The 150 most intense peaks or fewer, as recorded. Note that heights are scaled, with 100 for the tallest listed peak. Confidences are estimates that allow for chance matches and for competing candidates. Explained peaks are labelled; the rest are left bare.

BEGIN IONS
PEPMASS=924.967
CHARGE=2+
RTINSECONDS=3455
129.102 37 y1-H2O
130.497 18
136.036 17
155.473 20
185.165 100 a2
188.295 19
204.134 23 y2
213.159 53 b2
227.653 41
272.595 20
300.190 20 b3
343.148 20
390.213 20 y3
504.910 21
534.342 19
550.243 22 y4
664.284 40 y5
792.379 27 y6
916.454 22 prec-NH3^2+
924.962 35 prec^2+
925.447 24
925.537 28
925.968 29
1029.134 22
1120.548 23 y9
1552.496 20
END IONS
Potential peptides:
1. VLSADDKTNIKNC[+57.0215]WGK [0.99]
PTMs: carbamidomethylation on C13
Chemical formula: C79H129N23O26S
Explained intensity: 57%
Precursor neutral mass: 1847.919 Da
Order not fixed by the main ion series: V1-L2, A4-K7, T8-I10, G15-K16

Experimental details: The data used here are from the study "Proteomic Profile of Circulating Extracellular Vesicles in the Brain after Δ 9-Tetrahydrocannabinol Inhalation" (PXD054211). The sample comes from Rattus norvegicus. The sample: strain: Wistar; material: cerebrospinal fluid extracellular vesicles; extract: size-exclusion EV isolation, RIPA lysis, tryptic digest. Peptides were produced with trypsin as the protease. Mass spectrometer used: Q Exactive HF-X.